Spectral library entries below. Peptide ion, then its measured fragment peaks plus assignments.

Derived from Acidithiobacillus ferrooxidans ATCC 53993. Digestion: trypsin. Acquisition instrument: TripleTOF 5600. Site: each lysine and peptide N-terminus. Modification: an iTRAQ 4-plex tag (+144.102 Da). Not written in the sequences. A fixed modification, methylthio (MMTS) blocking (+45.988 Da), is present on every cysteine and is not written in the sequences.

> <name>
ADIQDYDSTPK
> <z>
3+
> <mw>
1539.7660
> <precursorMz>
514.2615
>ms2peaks
[101.073, 17]
[119.050, 25]
[136.076, 328] "imm(Y)"
[143.088, 15]
[145.110, 109] "cleaved tag"
[175.081, 11]
[188.154, 41] "a1"
[216.149, 68] "b1"
[227.067, 20]
[228.184, 38]
[233.092, 19]
[234.104, 11]
[240.105, 13]
[244.094, 17] "int QD"
[246.194, 35]
[251.104, 125] "int DY-CO"
[259.191, 56]
[274.189, 12] "y1-NH3"
[279.098, 51] "int DY"
[290.217, 11]
[291.217, 413] "y1"
[301.198, 38]
[329.175, 20]
[330.182, 33]
[331.175, 849] "b2"
[344.125, 20]
[348.199, 25]
[370.259, 33] "y2-H2O"
[386.263, 18]
[387.267, 26]
[388.268, 1000] "y2"
[394.125, 12] "int DYD"
[416.262, 17] "a3"
[416.265, 65]
[427.288, 11]
[443.235, 14]
[443.269, 23]
[444.257, 412] "b3"
[453.284, 13]
[461.284, 156]
[471.303, 27] "y3-H2O"
[489.312, 45] "y3"
[528.316, 11]
[532.320, 16]
[540.329, 52]
[544.319, 48] "a4"
[558.334, 15] "y4-H2O"
[571.205, 20]
[571.326, 12]
[572.314, 250] "b4"
[576.350, 72] "y4"
[598.341, 13]
[655.355, 12]
[670.319, 121] "b5-NH3"
[673.366, 19] "y5-H2O"
[686.346, 17]
[687.341, 562] "b5"
[691.374, 74] "y5"
[822.422, 15]
[833.391, 13] "b6-NH3"
[850.410, 20] "b6"
[965.430, 52] "b7"
[1027.599, 17]
[1034.458, 36] "b8-H2O"
Match probability: 99%